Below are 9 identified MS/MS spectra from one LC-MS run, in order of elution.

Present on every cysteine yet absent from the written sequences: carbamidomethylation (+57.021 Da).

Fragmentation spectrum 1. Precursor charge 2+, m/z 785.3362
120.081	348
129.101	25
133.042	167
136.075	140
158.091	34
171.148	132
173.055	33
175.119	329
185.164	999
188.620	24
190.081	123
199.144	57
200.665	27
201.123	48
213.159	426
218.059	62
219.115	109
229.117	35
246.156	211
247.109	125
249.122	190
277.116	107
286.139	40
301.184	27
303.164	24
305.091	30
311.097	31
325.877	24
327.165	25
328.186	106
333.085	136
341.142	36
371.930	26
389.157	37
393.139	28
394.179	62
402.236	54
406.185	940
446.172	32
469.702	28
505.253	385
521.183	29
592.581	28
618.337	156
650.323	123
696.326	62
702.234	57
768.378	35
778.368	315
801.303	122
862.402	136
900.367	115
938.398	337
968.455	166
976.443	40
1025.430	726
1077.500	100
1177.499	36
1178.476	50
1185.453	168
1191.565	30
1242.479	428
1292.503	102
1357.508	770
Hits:
#1 VLDGCSCCLVCAR, near certain, 99%
Chemical formula: C60H104N20O21S4 | Explained intensity: 70%
Fragment annotation:
120.081	348	unknown
129.101	25	unknown
133.042	167	Imm-C(cam)
136.075	140	unknown
158.091	34	y1-NH3
171.148	132	unknown
173.055	33	internal DG
175.119	329	y1
185.164	999	a2
188.620	24	unknown
190.081	123	unknown
199.144	57	unknown
200.665	27	unknown
201.123	48	internal LD-CO
213.159	426	b2
218.059	62	internal GC
219.115	109	unknown
229.117	35	internal LD
246.156	211	y2
247.109	125	unknown
249.122	190	unknown
277.116	107	unknown
286.139	40	internal LDG
301.184	27	unknown
303.164	24	unknown
305.091	30	internal GCS
311.097	31	unknown
325.877	24	unknown
327.165	25	unknown
328.186	106	b3
333.085	136	internal DGC
341.142	36	unknown
371.930	26	unknown
389.157	37	y3-NH3
393.139	28	unknown
394.179	62	unknown
402.236	54	unknown
406.185	940	y3
446.172	32	internal LDGC
469.702	28	y7^2
505.253	385	y4
521.183	29	internal SCCL
592.581	28	unknown
618.337	156	y5
650.323	123	unknown
696.326	62	unknown
702.234	57	unknown
768.378	35	unknown
778.368	315	y6
801.303	122	unknown
862.402	136	unknown
900.367	115	unknown
938.398	337	y7
968.455	166	unknown
976.443	40	unknown
1025.430	726	y8
1077.500	100	unknown
1177.499	36	unknown
1178.476	50	unknown
1185.453	168	y9
1191.565	30	unknown
1242.479	428	y10
1292.503	102	unknown
1357.508	770	y11

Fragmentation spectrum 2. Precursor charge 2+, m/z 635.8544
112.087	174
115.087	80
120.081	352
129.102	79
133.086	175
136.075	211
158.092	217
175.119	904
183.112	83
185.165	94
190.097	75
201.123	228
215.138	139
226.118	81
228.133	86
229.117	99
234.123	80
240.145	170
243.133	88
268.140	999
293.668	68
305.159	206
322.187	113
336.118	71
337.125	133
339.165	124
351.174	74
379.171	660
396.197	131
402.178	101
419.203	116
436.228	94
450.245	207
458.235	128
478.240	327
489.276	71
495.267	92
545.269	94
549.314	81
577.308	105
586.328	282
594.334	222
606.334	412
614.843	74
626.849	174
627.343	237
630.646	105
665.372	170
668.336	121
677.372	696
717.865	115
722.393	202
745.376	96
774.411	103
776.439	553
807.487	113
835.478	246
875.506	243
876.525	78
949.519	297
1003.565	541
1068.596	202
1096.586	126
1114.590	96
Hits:
#1 (pyro)-QRQVVAGLNFR, near certain, 99%
Chemical formula: C56H91N19O15 | Explained intensity: 72%
Fragment annotation:
112.087	174	Imm-R-NH3
115.087	80	unknown
120.081	352	Imm-F
129.102	79	unknown
133.086	175	unknown
136.075	211	unknown
158.092	217	y1-NH3
175.119	904	y1
183.112	83	unknown
185.165	94	unknown
190.097	75	unknown
201.123	228	unknown
215.138	139	unknown
226.118	81	unknown
228.133	86	internal QV
229.117	99	unknown
234.123	80	unknown
240.145	170	a2
243.133	88	unknown
268.140	999	b2
293.668	68	unknown
305.159	206	y2-NH3
322.187	113	y2
336.118	71	unknown
337.125	133	unknown
339.165	124	unknown
351.174	74	unknown
379.171	660	b3-NH3
396.197	131	b3
402.178	101	unknown
419.203	116	y3-NH3
436.228	94	y3
450.245	207	unknown
458.235	128	unknown
478.240	327	b4-NH3
489.276	71	unknown
495.267	92	b4
545.269	94	unknown
549.314	81	y4
577.308	105	b5-NH3
586.328	282	unknown
594.334	222	b5
606.334	412	y5
614.843	74	unknown
626.849	174	precursor-H2O^2
627.343	237	precursor-NH3^2
630.646	105	unknown
665.372	170	b6
668.336	121	unknown
677.372	696	y6
717.865	115	unknown
722.393	202	b7
745.376	96	unknown
774.411	103	unknown
776.439	553	y7
807.487	113	a8
835.478	246	b8
875.506	243	y8
876.525	78	unknown
949.519	297	b9
1003.565	541	y9
1068.596	202	a10
1096.586	126	b10
1114.590	96	unknown

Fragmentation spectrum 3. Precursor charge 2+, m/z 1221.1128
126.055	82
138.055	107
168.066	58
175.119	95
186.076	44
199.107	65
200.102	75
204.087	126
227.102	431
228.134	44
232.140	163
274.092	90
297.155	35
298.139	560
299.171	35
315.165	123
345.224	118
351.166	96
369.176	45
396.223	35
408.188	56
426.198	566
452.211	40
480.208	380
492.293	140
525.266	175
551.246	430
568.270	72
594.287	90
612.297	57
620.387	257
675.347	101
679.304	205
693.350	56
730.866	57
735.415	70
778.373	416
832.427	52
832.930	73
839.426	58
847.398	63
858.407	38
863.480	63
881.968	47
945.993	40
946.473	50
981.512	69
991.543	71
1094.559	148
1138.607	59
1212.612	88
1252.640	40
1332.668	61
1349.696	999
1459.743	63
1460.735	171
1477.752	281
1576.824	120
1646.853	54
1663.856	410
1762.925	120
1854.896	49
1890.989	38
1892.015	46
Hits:
#1 (pyro)-QAAPEAQVSVQPNFQQDKFLGR, near certain, 99%
Chemical formula: C108H165N31O34 | Explained intensity: 86%
Fragment annotation:
126.055	82	unknown
138.055	107	unknown
168.066	58	unknown
175.119	95	y1
186.076	44	unknown
199.107	65	internal PE-CO
200.102	75	internal AQ
204.087	126	unknown
227.102	431	internal PE
228.134	44	internal QV
232.140	163	y2
274.092	90	unknown
297.155	35	internal QVS-H2O
298.139	560	internal APE
299.171	35	internal AQV
315.165	123	internal QVS
345.224	118	y3
351.166	96	b4
369.176	45	internal AAPE
396.223	35	unknown
408.188	56	unknown
426.198	566	internal PEAQ
452.211	40	a5
480.208	380	b5
492.293	140	y4
525.266	175	internal PEAQV
551.246	430	b6
568.270	72	unknown
594.287	90	unknown
612.297	57	internal PEAQVS
620.387	257	y5
675.347	101	y11^2
679.304	205	b7
693.350	56	unknown
730.866	57	y12-NH3^2
735.415	70	y6
778.373	416	b8
832.427	52	y14^2
832.930	73	y14^2 13C
839.426	58	unknown
847.398	63	b9-H2O
858.407	38	unknown
863.480	63	y7
881.968	47	y15^2
945.993	40	y16^2
946.473	50	unknown
981.512	69	y17^2
991.543	71	unknown
1094.559	148	y19^2
1138.607	59	y9
1212.612	88	unknown
1252.640	40	y10
1332.668	61	y11-NH3
1349.696	999	y11
1459.743	63	y12-H2O
1460.735	171	y12-NH3
1477.752	281	y12
1576.824	120	y13
1646.853	54	unknown
1663.856	410	y14
1762.925	120	y15
1854.896	49	unknown
1890.989	38	y16
1892.015	46	unknown

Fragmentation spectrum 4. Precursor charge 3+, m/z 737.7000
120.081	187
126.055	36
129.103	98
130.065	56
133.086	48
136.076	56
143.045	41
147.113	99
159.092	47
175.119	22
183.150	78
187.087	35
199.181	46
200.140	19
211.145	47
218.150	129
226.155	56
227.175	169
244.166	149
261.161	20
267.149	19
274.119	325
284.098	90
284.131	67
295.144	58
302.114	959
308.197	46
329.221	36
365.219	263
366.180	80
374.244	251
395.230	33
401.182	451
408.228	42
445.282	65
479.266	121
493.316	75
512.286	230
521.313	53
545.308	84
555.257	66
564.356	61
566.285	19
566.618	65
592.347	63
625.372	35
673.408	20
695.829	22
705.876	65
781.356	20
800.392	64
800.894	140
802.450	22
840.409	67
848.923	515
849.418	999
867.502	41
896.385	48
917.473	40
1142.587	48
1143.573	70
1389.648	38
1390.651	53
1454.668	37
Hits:
#1 DWVIPPISCPEN(deam)EKGPFPK, near certain, 99%
Chemical formula: C102H151N23O30S | Explained intensity: 56%
Fragment annotation:
120.081	187	Imm-F
126.055	36	unknown
129.103	98	y1-H2O
130.065	56	unknown
133.086	48	unknown
136.076	56	unknown
143.045	41	unknown
147.113	99	y1
159.092	47	Imm-W
175.119	22	unknown
183.150	78	internal IP-CO
187.087	35	unknown
199.181	46	unknown
200.140	19	unknown
211.145	47	internal IP
218.150	129	unknown
226.155	56	y2-H2O
227.175	169	unknown
244.166	149	y2
261.161	20	unknown
267.149	19	unknown
274.119	325	a2
284.098	90	b2-H2O
284.131	67	unknown
295.144	58	unknown
302.114	959	b2
308.197	46	internal IPP
329.221	36	unknown
365.219	263	unknown
366.180	80	unknown
374.244	251	unknown
395.230	33	internal PPIS
401.182	451	b3
408.228	42	unknown
445.282	65	unknown
479.266	121	unknown
493.316	75	unknown
512.286	230	unknown
521.313	53	unknown
545.308	84	y5
555.257	66	unknown
564.356	61	unknown
566.285	19	unknown
566.618	65	unknown
592.347	63	unknown
625.372	35	unknown
673.408	20	y6
695.829	22	y12^2
705.876	65	unknown
781.356	20	unknown
800.392	64	unknown
800.894	140	y14^2
802.450	22	y7
840.409	67	y15-H2O^2
848.923	515	unknown
849.418	999	y15^2
867.502	41	unknown
896.385	48	unknown
917.473	40	y8
1142.587	48	unknown
1143.573	70	y10
1389.648	38	unknown
1390.651	53	y12
1454.668	37	unknown

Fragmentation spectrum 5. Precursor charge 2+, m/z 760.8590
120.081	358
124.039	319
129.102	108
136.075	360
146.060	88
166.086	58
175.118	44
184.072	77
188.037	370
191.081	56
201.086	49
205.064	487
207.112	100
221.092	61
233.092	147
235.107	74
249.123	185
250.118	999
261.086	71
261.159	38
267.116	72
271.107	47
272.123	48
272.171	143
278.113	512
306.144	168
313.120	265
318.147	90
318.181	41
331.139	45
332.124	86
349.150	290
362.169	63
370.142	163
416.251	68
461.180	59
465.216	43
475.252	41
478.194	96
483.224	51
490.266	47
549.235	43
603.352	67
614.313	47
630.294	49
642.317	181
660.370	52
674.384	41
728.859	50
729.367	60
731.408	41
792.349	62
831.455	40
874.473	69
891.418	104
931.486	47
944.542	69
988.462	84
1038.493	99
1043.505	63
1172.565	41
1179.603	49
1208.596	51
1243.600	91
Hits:
#1 NYAEAKDVFLGM(ox)F, near certain, 99%
Chemical formula: C70H101N15O21S | Explained intensity: 69%
Fragment annotation:
120.081	358	Imm-F
124.039	319	unknown
129.102	108	unknown
136.075	360	Imm-Y
146.060	88	unknown
166.086	58	y1
175.118	44	unknown
184.072	77	unknown
188.037	370	unknown
191.081	56	unknown
201.086	49	internal AE
205.064	487	internal GM(ox)
207.112	100	internal YA-CO
221.092	61	unknown
233.092	147	unknown
235.107	74	internal YA
249.123	185	y2-CH4SO
250.118	999	a2
261.086	71	b2-NH3
261.159	38	internal FL
267.116	72	unknown
271.107	47	unknown
272.123	48	internal AEA
272.171	143	unknown
278.113	512	b2
306.144	168	y3-CH4SO
313.120	265	y2
318.147	90	internal LGM(ox)
318.181	41	internal FLG
331.139	45	b3-H2O
332.124	86	b3-NH3
349.150	290	b3
362.169	63	internal DVF
370.142	163	y3
416.251	68	unknown
461.180	59	unknown
465.216	43	y4-H2O
475.252	41	internal DVFL
478.194	96	b4
483.224	51	y4
490.266	47	internal KDVF
549.235	43	b5
603.352	67	unknown
614.313	47	unknown
630.294	49	y5
642.317	181	unknown
660.370	52	unknown
674.384	41	unknown
728.859	50	precursor-CH4SO^2
729.367	60	y6
731.408	41	unknown
792.349	62	b7
831.455	40	unknown
874.473	69	unknown
891.418	104	b8
931.486	47	unknown
944.542	69	unknown
988.462	84	unknown
1038.493	99	b9
1043.505	63	unknown
1172.565	41	y10
1179.603	49	y11-CH4SO
1208.596	51	b11
1243.600	91	y11

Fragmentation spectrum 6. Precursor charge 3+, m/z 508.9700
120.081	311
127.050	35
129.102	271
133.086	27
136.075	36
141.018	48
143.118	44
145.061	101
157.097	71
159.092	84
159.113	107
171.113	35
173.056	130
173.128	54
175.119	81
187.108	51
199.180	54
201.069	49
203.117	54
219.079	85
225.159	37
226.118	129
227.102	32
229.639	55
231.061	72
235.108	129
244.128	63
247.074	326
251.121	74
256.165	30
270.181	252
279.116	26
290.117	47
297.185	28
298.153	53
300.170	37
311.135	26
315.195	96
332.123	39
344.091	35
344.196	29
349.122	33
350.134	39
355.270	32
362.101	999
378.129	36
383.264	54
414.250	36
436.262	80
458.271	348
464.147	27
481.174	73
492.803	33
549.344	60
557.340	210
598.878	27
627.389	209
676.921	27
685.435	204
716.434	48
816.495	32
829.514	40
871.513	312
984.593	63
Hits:
#1 N(deam)GVGVLIWKVPVSR, near certain, 99%
Chemical formula: C71H117N19O18 | Explained intensity: 40%
Fragment annotation:
120.081	311	unknown
127.050	35	unknown
129.102	271	unknown
133.086	27	unknown
136.075	36	unknown
141.018	48	unknown
143.118	44	unknown
145.061	101	a2
157.097	71	unknown
159.092	84	Imm-W
159.113	107	unknown
171.113	35	unknown
173.056	130	b2
173.128	54	unknown
175.119	81	y1
187.108	51	unknown
199.180	54	unknown
201.069	49	unknown
203.117	54	unknown
219.079	85	unknown
225.159	37	unknown
226.118	129	unknown
227.102	32	unknown
229.639	55	y4^2
231.061	72	unknown
235.108	129	unknown
244.128	63	a3
247.074	326	unknown
251.121	74	unknown
256.165	30	internal VGV
270.181	252	internal GVL
279.116	26	unknown
290.117	47	unknown
297.185	28	unknown
298.153	53	unknown
300.170	37	unknown
311.135	26	b4-H2O
315.195	96	unknown
332.123	39	unknown
344.091	35	unknown
344.196	29	y3-NH3
349.122	33	unknown
350.134	39	unknown
355.270	32	unknown
362.101	999	unknown
378.129	36	unknown
383.264	54	internal GVLI
414.250	36	internal WKV
436.262	80	y7^2
458.271	348	y4
464.147	27	unknown
481.174	73	unknown
492.803	33	y8^2
549.344	60	y9^2
557.340	210	y5
598.878	27	y10^2
627.389	209	y11^2
676.921	27	y12^2
685.435	204	y6
716.434	48	unknown
816.495	32	unknown
829.514	40	unknown
871.513	312	y7
984.593	63	y8

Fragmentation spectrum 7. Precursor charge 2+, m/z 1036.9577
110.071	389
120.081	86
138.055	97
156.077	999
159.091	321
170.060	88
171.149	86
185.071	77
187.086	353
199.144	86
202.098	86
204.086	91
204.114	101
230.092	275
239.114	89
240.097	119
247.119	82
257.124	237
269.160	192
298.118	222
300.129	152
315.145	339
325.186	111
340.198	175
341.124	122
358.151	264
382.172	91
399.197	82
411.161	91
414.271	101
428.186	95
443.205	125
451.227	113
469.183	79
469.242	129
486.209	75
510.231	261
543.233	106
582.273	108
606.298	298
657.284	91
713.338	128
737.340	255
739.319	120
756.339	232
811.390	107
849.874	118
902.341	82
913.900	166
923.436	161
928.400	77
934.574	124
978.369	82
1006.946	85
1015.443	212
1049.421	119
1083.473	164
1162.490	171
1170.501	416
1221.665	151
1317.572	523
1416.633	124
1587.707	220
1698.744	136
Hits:
#1 (carb)-WQQGNVFSCSVMHEALH, near certain, 99%
Chemical formula: C89H129N27O27S2 | Explained intensity: 62%
Fragment annotation:
110.071	389	Imm-H
120.081	86	Imm-F
138.055	97	unknown
156.077	999	y1
159.091	321	Imm-W
170.060	88	unknown
171.149	86	unknown
185.071	77	unknown
187.086	353	unknown
199.144	86	unknown
202.098	86	a1
204.086	91	unknown
204.114	101	unknown
230.092	275	b1
239.114	89	unknown
240.097	119	unknown
247.119	82	unknown
257.124	237	internal QQ
269.160	192	y2
298.118	222	unknown
300.129	152	internal QGN
315.145	339	unknown
325.186	111	unknown
340.198	175	y3
341.124	122	b2-NH3
358.151	264	b2
382.172	91	unknown
399.197	82	internal QGNV
411.161	91	unknown
414.271	101	unknown
428.186	95	internal QQGN
443.205	125	unknown
451.227	113	y4-H2O
469.183	79	b3-NH3
469.242	129	y4
486.209	75	b3
510.231	261	unknown
543.233	106	b4
582.273	108	unknown
606.298	298	y5
657.284	91	unknown
713.338	128	unknown
737.340	255	y6
739.319	120	b6-NH3
756.339	232	b6
811.390	107	unknown
849.874	118	y15-NH3^2
902.341	82	unknown
913.900	166	y16-NH3^2
923.436	161	y8
928.400	77	unknown
934.574	124	unknown
978.369	82	unknown
1006.946	85	unknown
1015.443	212	unknown
1049.421	119	unknown
1083.473	164	y9
1162.490	171	unknown
1170.501	416	y10
1221.665	151	unknown
1317.572	523	y11
1416.633	124	y12
1587.707	220	y14
1698.744	136	y15-NH3

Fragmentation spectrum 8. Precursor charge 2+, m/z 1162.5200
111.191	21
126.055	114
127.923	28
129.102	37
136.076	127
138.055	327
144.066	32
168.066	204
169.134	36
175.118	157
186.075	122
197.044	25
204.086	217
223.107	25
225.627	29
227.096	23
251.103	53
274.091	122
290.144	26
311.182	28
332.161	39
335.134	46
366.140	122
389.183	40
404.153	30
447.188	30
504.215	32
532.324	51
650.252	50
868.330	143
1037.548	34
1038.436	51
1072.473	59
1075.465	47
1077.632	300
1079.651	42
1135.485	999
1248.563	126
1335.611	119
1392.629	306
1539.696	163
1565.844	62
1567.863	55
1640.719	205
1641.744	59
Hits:
#1 YSVNGYTFGSLPGLSMCAEDR, near certain, 99%
Chemical formula: C100H150N26O34S2 | Explained intensity: 56%
Fragment annotation:
111.191	21	unknown
126.055	114	unknown
127.923	28	unknown
129.102	37	unknown
136.076	127	Imm-Y
138.055	327	unknown
144.066	32	unknown
168.066	204	unknown
169.134	36	unknown
175.118	157	y1
186.075	122	unknown
197.044	25	unknown
204.086	217	unknown
223.107	25	a2
225.627	29	unknown
227.096	23	unknown
251.103	53	b2
274.091	122	unknown
290.144	26	y2
311.182	28	unknown
332.161	39	b3-H2O
335.134	46	internal NGY
366.140	122	unknown
389.183	40	internal GLSM
404.153	30	unknown
447.188	30	b4-NH3
504.215	32	b5-NH3
532.324	51	unknown
650.252	50	y5
868.330	143	y7
1037.548	34	unknown
1038.436	51	y9
1072.473	59	y20-NH3^2
1075.465	47	unknown
1077.632	300	unknown
1079.651	42	unknown
1135.485	999	y10
1248.563	126	y11
1335.611	119	y12
1392.629	306	y13
1539.696	163	y14
1565.844	62	unknown
1567.863	55	unknown
1640.719	205	y15
1641.744	59	unknown

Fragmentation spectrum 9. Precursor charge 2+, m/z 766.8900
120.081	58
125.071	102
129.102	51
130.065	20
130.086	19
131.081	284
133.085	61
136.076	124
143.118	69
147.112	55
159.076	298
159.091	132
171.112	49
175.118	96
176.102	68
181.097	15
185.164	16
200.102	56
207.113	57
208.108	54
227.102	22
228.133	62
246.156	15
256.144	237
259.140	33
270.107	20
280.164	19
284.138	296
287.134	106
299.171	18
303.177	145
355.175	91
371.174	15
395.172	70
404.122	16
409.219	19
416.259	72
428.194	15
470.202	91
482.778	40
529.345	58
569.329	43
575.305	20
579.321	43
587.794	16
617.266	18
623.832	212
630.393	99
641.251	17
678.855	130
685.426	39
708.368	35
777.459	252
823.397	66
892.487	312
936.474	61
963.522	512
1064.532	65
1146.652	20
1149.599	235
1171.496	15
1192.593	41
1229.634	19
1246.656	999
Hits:
#1 SAQPWADFTLLGAR, very likely, 90%
Chemical formula: C70H105N19O20 | Explained intensity: 78%
Fragment annotation:
120.081	58	Imm-F
125.071	102	unknown
129.102	51	unknown
130.065	20	unknown
130.086	19	unknown
131.081	284	a2
133.085	61	unknown
136.076	124	unknown
143.118	69	internal LG-CO
147.112	55	unknown
159.076	298	b2
159.091	132	Imm-W
171.112	49	internal LG
175.118	96	y1
176.102	68	unknown
181.097	15	unknown
185.164	16	unknown
200.102	56	internal AQ
207.113	57	unknown
208.108	54	unknown
227.102	22	unknown
228.133	62	unknown
246.156	15	y2
256.144	237	internal PW-CO
259.140	33	a3
270.107	20	b3-NH3
280.164	19	unknown
284.138	296	internal PW
287.134	106	b3
299.171	18	unknown
303.177	145	y3
355.175	91	internal PWA
371.174	15	unknown
395.172	70	unknown
404.122	16	unknown
409.219	19	unknown
416.259	72	y4
428.194	15	unknown
470.202	91	internal PWAD
482.778	40	unknown
529.345	58	y5
569.329	43	unknown
575.305	20	y10^2
579.321	43	unknown
587.794	16	unknown
617.266	18	internal PWADF
623.832	212	y11^2
630.393	99	y6
641.251	17	unknown
678.855	130	y12-H2O^2
685.426	39	unknown
708.368	35	unknown
777.459	252	y7
823.397	66	unknown
892.487	312	y8
936.474	61	unknown
963.522	512	y9
1064.532	65	unknown
1146.652	20	unknown
1149.599	235	y10
1171.496	15	unknown
1192.593	41	unknown
1229.634	19	y11-NH3
1246.656	999	y11

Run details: Organism(s): Homo sapiens. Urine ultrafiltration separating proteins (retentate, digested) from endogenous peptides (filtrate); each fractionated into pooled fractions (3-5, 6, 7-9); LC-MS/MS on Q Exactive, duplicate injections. Experimental condition: material: urine; clinical group: healthy; extract: protein fraction (ultrafiltration retentate, digested); fraction: fraction 3-5; method: LC-MS/MS, Q Exactive. The data were collected using HCD fragmentation.